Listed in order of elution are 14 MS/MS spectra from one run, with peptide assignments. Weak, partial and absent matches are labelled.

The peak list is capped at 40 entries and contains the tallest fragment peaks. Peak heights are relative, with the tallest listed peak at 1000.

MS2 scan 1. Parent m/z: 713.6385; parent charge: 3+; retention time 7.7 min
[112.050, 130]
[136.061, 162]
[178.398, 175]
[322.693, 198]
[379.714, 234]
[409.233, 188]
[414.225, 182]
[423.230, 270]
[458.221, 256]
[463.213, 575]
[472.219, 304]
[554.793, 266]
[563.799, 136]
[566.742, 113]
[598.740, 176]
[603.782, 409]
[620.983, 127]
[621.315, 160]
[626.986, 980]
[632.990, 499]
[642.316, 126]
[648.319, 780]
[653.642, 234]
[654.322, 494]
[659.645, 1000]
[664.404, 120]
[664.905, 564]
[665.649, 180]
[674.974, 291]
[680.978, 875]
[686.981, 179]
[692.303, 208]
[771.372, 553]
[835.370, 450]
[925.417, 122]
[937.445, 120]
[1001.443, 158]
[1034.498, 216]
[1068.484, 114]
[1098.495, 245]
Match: [+304.2071]-RNS[+79.9663]NSPPS[+79.9663]PSSM[+15.9949]NQR - 85%
Mass error: -0.1 ppm | Bonds covered: 2 of 14 | Organism: Homo sapiens | Measured neutral mass: 2137.894 Da | Order not fixed by the main ion series: R1-S5, P6-S8, P9-R15
Ion assignments:
322.693 b3-98^2
379.714 b4-98^2
423.230 b5-98^2
463.213 b5-18^2
472.219 b5^2
566.742 y10-64^2
598.740 y10^2
603.782 b8-98^2
680.978 precursor-98^3
692.303 b9-18^2
771.372 y7-64
835.370 y7
925.417 b5-18
1001.443 y9-98
1098.495 y10-98

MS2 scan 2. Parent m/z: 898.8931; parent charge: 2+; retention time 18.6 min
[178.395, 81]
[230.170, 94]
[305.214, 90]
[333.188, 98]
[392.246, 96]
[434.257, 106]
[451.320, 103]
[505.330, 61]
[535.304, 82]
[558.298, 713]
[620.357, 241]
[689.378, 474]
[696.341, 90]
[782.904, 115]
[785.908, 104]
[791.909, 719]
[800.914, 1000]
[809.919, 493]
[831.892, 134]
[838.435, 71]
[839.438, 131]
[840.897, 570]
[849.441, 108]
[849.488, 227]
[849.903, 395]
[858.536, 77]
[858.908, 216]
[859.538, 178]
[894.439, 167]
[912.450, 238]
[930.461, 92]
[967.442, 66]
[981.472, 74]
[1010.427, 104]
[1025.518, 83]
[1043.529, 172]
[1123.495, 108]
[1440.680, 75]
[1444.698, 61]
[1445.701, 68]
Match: [+304.2071]-SLDS[+79.9663]PTSS[+79.9663]PGAGTR - 70%; [+304.2071]-SLDS[+79.9663]PT[+79.9663]SSPGAGTR - 10%; [+304.2071]-SLDS[+79.9663]PTS[+79.9663]SPGAGTR - 5%
Organism: Homo sapiens | Measured neutral mass: 1795.772 Da
Ion assignments (first sequence):
305.214 cleaved tag
333.188 y3
392.246 b1
505.330 b2
558.298 y6
620.357 b3
689.378 b4-98
849.903 precursor-98^2
912.450 y10-98
967.442 b6-18
1010.427 y10

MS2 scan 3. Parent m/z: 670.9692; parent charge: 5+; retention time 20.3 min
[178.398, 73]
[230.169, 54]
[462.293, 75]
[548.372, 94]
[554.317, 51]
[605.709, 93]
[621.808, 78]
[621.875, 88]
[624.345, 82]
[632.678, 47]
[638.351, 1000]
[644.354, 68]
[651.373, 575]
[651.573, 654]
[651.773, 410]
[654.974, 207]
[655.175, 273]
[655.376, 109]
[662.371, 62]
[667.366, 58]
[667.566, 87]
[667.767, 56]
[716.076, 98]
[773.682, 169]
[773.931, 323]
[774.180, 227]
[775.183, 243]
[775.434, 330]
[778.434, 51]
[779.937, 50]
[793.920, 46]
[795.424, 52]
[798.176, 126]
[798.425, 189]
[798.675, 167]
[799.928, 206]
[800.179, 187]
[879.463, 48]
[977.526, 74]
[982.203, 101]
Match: [+304.2071]-K[+304.2071]ADS[+79.9663]DSEDK[+304.2071]GEESK[+304.2071]PK[+304.2071] - 80%; [+304.2071]-K[+304.2071]ADSDS[+79.9663]EDK[+304.2071]GEESK[+304.2071]PK[+304.2071] - 5%
Organism: Homo sapiens | Measured neutral mass: 3349.810 Da
Ion assignments (first sequence):
462.293 b3^2
548.372 y2
554.317 b5-98^2
605.709 y8^3
651.373 precursor-98^5
651.573 precursor-98^5 M+1
651.773 precursor-98^5 M+2
667.366 precursor-18^5
667.566 precursor-17^5
667.767 precursor-17^5 M+1
716.076 y11^3

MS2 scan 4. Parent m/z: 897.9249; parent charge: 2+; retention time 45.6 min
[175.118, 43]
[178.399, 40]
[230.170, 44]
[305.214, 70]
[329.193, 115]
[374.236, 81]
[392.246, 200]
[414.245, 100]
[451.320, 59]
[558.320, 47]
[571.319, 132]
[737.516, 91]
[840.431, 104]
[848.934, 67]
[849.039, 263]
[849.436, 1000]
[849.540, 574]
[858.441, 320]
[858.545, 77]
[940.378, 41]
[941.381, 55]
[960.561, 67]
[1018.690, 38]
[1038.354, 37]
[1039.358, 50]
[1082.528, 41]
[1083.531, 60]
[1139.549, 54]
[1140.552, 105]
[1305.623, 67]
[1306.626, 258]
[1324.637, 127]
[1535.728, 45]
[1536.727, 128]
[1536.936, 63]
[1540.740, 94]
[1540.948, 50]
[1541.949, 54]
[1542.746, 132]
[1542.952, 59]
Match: [+304.2071]-SPS[+79.9663]GPPAMDLEGPR - 85%
Mass error: +0.5 ppm | Bonds covered: 6 of 13 | Organism: Homo sapiens | Measured neutral mass: 1793.835 Da | Order not fixed by the main ion series: P2-S3, P5-D9, L10-E11, G12-P13
Ion assignments:
175.118 y1
305.214 cleaved tag
329.193 y3
392.246 b1
558.320 b3-98
571.319 y5
848.934 precursor-98^2
1082.528 y10
1139.549 y11
1305.623 y13-98

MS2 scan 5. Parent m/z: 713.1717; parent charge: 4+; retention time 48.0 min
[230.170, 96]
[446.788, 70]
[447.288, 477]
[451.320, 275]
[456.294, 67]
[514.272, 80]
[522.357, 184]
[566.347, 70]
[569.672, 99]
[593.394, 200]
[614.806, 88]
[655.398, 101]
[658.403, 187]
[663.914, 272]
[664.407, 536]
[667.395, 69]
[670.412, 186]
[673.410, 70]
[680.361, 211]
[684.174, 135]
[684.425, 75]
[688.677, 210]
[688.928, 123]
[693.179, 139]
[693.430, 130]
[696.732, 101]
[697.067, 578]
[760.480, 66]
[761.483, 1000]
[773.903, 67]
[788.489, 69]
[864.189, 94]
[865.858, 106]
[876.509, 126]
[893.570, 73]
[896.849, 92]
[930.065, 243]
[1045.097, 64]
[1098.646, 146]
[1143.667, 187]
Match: [+304.2071]-K[+304.2071]SS[+79.9663]PSVK[+304.2071]PAVDPAAAK[+304.2071] - 95%; [+304.2071]-K[+304.2071]S[+79.9663]SPSVK[+304.2071]PAVDPAAAK[+304.2071] - 5%
Mass error: +0.3 ppm | Bonds covered: 8 of 15 | Organism: Homo sapiens | Measured neutral mass: 2848.658 Da | Order not fixed by the main ion series: K1-S3, P4-V6, P8-V10, P12-A13
Ion assignments (first sequence):
447.288 b3-98^2
451.320 y1
522.357 y2
569.672 b7^3
593.394 y3
688.677 precursor-98^4
688.928 precursor-98^4 M+1
697.067 b11^3
761.483 y5
788.489 y10^2
876.509 y6
893.570 b3-98
930.065 y13^2
1045.097 b11^2
1143.667 y9

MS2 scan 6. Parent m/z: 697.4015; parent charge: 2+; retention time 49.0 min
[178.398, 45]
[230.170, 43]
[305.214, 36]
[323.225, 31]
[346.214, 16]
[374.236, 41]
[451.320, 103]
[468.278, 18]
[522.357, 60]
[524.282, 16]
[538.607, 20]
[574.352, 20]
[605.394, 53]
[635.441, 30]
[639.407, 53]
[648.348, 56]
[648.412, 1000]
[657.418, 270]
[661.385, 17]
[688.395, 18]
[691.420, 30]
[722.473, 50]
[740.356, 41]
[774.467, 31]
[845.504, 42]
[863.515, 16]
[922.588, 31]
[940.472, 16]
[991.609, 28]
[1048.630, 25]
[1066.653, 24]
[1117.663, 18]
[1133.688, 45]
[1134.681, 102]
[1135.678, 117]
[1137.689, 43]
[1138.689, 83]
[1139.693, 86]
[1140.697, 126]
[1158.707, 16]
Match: [+304.2071]-S[+79.9663]SLSLAK[+304.2071] - 98%
Mass error: +0.7 ppm | Bonds covered: 5 of 6 | Organism: Homo sapiens | Measured neutral mass: 1392.788 Da | Order not fixed by the main ion series: S2-L3
Ion assignments:
305.214 cleaved tag
451.320 y1
522.357 y2
574.352 b3-98
635.441 y3
648.412 precursor-98^2
661.385 b4-98
688.395 precursor-18^2
722.473 y4
774.467 b5-98
845.504 b6-98
922.588 y6

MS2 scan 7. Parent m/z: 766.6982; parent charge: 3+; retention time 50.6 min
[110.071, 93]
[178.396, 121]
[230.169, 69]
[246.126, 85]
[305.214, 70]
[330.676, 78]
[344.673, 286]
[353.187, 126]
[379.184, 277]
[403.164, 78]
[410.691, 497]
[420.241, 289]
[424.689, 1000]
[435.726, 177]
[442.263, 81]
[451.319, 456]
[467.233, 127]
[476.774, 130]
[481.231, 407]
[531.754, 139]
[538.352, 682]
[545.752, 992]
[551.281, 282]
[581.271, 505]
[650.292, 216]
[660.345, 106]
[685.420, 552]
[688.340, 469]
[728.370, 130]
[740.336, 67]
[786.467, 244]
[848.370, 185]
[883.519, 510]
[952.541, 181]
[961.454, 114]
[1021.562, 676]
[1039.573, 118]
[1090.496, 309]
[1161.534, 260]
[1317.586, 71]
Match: [+304.2071]-DMHC[+57.0215]LEASS[+79.9663]PTFSK[+304.2071] - 98%
Mass error: +0.4 ppm | Bonds covered: 12 of 13 | Organism: Homo sapiens | Measured neutral mass: 2297.073 Da | Order not fixed by the main ion series: S8-S9
Ion assignments:
110.071 imm H
305.214 cleaved tag
344.673 b3^2
403.164 int(C[+57.0215]LE)
420.241 b1
424.689 b4^2
442.263 y5^2
451.319 y1
476.774 y6-98^2
481.231 b5^2
538.352 y2
545.752 b6^2
551.281 b2
581.271 b7^2
660.345 a3
685.420 y3
688.340 b3
786.467 y4
848.370 b4
883.519 y5
952.541 y6-98
961.454 b5
1039.573 y7-98
1090.496 b6
1161.534 b7
1317.586 b9-98

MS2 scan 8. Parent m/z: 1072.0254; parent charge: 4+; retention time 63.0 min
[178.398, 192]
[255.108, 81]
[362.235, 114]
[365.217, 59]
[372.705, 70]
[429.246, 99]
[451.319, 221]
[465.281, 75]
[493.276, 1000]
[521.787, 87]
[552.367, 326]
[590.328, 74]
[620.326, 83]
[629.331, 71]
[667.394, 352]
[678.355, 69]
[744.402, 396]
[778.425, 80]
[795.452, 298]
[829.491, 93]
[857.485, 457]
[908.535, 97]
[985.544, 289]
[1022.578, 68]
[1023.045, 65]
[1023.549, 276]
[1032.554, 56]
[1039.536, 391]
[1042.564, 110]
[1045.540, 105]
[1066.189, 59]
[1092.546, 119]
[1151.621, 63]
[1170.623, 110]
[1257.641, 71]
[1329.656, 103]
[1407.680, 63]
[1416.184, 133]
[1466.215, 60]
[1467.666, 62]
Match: [+304.2071]-GMPPGLQGQSVSSGSSEIK[+304.2071]S[+79.9663]DDEGDENLQDTK[+304.2071] - 45%; [+304.2071]-GMPPGLQGQSVSS[+79.9663]GSSEIK[+304.2071]SDDEGDENLQDTK[+304.2071] - 15%; [+304.2071]-GMPPGLQGQSVS[+79.9663]SGSSEIK[+304.2071]SDDEGDENLQDTK[+304.2071] - 15%; [+304.2071]-GMPPGLQGQSVSSGS[+79.9663]SEIK[+304.2071]SDDEGDENLQDTK[+304.2071] - 10%
Organism: Homo sapiens | Measured neutral mass: 4284.072 Da
Ion assignments (first sequence):
362.235 b1
365.217 int(PPGL)
451.319 y1
465.281 a2
493.276 b2
552.367 y2
590.328 b3
667.394 y3
744.402 b5
778.425 y4-17
795.452 y4
829.491 a6
857.485 b6
908.535 y5
985.544 b7
1022.578 y6
1042.564 b8
1092.546 y14-98^2
1151.621 y7
1170.623 b9
1416.184 y21-98^2

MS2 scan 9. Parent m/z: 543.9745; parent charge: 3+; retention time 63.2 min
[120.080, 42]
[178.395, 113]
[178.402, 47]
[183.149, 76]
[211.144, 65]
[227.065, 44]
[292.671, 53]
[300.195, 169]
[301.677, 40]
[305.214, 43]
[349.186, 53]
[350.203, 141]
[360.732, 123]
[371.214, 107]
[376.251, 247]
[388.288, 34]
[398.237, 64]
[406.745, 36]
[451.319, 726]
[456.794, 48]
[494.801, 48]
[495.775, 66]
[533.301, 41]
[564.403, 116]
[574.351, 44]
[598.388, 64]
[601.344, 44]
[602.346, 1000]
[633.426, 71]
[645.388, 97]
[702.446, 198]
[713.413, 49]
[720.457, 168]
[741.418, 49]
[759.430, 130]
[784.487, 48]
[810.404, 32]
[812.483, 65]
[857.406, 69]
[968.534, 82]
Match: [+304.2071]-APEPLSS[+79.9663]LK[+304.2071] - 90%; [+304.2071]-APEPLS[+79.9663]SLK[+304.2071] - 10%
Mass error: -1.2 ppm | Bonds covered: 5 of 8 | Organism: Homo sapiens | Measured neutral mass: 1628.902 Da | Order not fixed by the main ion series: P2-E3, P4-L5, S6-S7
Ion assignments (first sequence):
183.149 int(PL-28)
211.144 int(PL)
305.214 cleaved tag
360.732 y4-98^2
376.251 b1
451.319 y1
564.403 y2
574.351 a3
602.346 b3
633.426 y3-98
720.457 y4-98
784.487 a5
812.483 b5
968.534 b7-98

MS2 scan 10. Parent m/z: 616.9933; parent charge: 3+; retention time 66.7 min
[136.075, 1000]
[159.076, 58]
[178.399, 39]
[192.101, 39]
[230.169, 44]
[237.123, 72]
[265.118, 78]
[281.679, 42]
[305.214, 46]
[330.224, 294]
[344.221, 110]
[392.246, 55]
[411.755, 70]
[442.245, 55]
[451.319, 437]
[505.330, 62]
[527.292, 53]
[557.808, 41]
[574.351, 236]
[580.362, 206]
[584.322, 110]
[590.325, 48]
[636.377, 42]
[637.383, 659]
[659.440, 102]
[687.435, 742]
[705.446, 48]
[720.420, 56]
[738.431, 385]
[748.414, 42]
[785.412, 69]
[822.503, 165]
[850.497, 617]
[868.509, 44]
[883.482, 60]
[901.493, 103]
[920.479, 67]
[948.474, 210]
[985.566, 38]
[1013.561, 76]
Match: [+304.2071]-SIS[+79.9663]LYYTGEK[+304.2071] - 99%
Mass error: +0.7 ppm | Bonds covered: 8 of 9 | Organism: Homo sapiens | Measured neutral mass: 1847.958 Da | Order not fixed by the main ion series: S3-L4
Ion assignments:
136.075 imm Y
159.076 int(TG)
237.123 int(YT-28)
265.118 int(YT)
281.679 y2-18^2
305.214 cleaved tag
392.246 b1
442.245 y5-18^2
451.319 y1
505.330 b2
574.351 b3-98
580.362 y2
637.383 y3
687.435 b4-98
720.420 y4-18
738.431 y4
785.412 b4
850.497 b5-98
883.482 y5-18
901.493 y5
920.479 a5
948.474 b5
1013.561 b6-98

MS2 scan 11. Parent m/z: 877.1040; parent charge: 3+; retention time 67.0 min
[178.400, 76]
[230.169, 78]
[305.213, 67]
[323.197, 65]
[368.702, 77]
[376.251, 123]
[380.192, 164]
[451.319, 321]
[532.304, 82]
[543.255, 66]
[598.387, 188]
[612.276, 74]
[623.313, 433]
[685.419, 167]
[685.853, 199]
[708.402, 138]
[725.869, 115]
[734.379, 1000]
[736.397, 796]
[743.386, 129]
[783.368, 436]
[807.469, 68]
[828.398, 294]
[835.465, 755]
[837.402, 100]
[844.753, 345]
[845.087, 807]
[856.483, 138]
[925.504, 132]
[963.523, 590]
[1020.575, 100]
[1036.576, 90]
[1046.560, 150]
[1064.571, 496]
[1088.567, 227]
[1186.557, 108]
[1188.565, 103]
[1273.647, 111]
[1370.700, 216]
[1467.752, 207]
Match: [+304.2071]-ASC[+57.0215]LVQTPPGQYS[+79.9663]GNSFK[+304.2071] - 99%
Mass error: -0.1 ppm | Bonds covered: 10 of 17 | Organism: Homo sapiens | Measured neutral mass: 2628.290 Da | Order not fixed by the main ion series: S2-C3, P8-S13, G14-N15
Ion assignments:
305.213 cleaved tag
376.251 b1
380.192 int(PPGQ)
451.319 y1
543.255 int(PPGQY)
598.387 y2
623.313 b3
685.419 y3
685.853 y10-98^2
708.402 a4
734.379 y11-98^2
736.397 b4
783.368 y11^2
807.469 a5
835.465 b5
856.483 y5
925.504 y6-98
963.523 b6
1036.576 a7
1046.560 b7-18
1064.571 b7
1088.567 y7-98
1273.647 y9-98
1370.700 y10-98
1467.752 y11-98

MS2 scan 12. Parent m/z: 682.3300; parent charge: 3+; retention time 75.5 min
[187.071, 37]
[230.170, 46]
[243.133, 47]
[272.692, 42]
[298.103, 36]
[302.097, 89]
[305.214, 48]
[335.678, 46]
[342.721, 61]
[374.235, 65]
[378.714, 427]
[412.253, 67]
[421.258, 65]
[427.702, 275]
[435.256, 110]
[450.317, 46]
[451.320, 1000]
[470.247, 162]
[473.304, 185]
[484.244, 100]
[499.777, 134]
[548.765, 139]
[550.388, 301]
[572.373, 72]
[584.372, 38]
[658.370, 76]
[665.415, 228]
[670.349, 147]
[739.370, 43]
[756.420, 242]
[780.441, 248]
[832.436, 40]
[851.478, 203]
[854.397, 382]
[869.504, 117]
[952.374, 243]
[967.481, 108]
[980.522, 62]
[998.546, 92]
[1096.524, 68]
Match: [+304.2071]-S[+79.9663]VVS[+79.9663]DLEADDVK[+304.2071] - 99%
Mass error: +0.9 ppm | Bonds covered: 8 of 11 | Organism: Homo sapiens | Measured neutral mass: 2043.968 Da | Order not fixed by the main ion series: S1-V3, S4-D5
Ion assignments:
187.071 int(AD)
243.133 int(LE)
302.097 int(ADD)
305.214 cleaved tag
451.320 y1
473.304 b2-98
550.388 y2
572.373 b3-98
665.415 y3
670.349 b3
739.370 b4-98
780.441 y4
851.478 y5
854.397 b5-98
952.374 b5
967.481 b6-98
980.522 y6
1096.524 b7-98

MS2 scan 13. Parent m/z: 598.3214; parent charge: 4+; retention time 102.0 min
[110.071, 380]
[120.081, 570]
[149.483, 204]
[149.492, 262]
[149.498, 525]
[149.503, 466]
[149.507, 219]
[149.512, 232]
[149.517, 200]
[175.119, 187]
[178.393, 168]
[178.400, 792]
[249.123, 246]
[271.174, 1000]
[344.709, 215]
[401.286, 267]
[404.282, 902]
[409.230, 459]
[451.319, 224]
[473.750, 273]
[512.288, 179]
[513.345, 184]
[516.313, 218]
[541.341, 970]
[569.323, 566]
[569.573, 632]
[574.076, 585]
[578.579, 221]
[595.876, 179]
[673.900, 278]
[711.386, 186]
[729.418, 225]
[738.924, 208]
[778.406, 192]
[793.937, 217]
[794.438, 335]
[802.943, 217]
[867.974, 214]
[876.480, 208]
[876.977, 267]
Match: [+304.2071]-VHFEESS[+79.9663]K[+304.2071]LEDLLR - 65%; [+304.2071]-VHFEES[+79.9663]SK[+304.2071]LEDLLR - 30%
Organism: Homo sapiens | Measured neutral mass: 2389.256 Da
Ion assignments (first sequence):
110.071 imm H
120.081 imm F
175.119 y1
271.174 b2^2
344.709 b3^2
401.286 y3
404.282 b1
409.230 b4^2
473.750 b5^2
513.345 a2
516.313 y4
541.341 b2
595.876 y7^2
673.900 y9-98^2
778.406 y10-18^2
802.943 y11-98^2
876.480 y12-98^2
876.977 y12-98^2 M+1

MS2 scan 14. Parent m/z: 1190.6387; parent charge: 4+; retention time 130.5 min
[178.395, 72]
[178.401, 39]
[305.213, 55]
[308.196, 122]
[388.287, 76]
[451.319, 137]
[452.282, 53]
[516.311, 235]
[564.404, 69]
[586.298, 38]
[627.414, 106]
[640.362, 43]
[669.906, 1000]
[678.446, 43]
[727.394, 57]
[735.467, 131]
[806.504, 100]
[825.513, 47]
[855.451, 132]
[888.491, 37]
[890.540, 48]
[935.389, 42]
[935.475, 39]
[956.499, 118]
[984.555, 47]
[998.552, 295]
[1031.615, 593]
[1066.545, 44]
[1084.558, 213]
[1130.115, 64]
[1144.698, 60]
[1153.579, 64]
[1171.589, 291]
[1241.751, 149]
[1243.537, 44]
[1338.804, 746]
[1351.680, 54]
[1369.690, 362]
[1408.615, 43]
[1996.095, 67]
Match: [+304.2071]-FTSSQTQSPTPPK[+304.2071]PPS[+79.9663]PSFELGLSSFPPLPGAAGNLK[+304.2071] - 85%; [+304.2071]-FTSSQTQSPTPPK[+304.2071]PPSPS[+79.9663]FELGLSSFPPLPGAAGNLK[+304.2071] - 5%; [+304.2071]-FTSSQTQSPTPPK[+304.2071]PPSPSFELGLS[+79.9663]SFPPLPGAAGNLK[+304.2071] - 5%
Mass error: +2.6 ppm | Bonds covered: 18 of 36 | Organism: Homo sapiens | Measured neutral mass: 4758.526 Da | Order not fixed by the main ion series: T2-S3, P9-T10, P11-K13, P14-F26, P30-A32
Ion assignments (first sequence):
305.213 cleaved tag
308.196 int(PPL)
451.319 y1
452.282 b1
516.311 y8^2
564.404 y2
627.414 int(PPK[+304.2071])
640.362 b3
669.906 y11^2
678.446 y3
727.394 b4
735.467 y4
806.504 y5
825.513 int(PTPPK[+304.2071])
855.451 b5
956.499 b6
998.552 b13^2
1031.615 y8
1066.545 b7-18
1084.558 b7
1130.115 b16-98^2
1144.698 y9
1153.579 b8-18
1171.589 b8
1241.751 y10
1338.804 y11
1351.680 b10-18
1369.690 b10
1996.095 b13

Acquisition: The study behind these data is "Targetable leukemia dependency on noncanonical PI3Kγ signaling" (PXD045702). Sample organism: Homo sapiens. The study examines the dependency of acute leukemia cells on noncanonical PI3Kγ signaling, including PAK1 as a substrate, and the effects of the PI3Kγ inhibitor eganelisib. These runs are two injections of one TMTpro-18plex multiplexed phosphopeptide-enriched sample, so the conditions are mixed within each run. The sample: extract: phosphopeptide enrichment (Fe-NTA). Digestion was done with trypsin. Mass spectrometer Orbitrap Fusion Lumos, fragmentation HCD.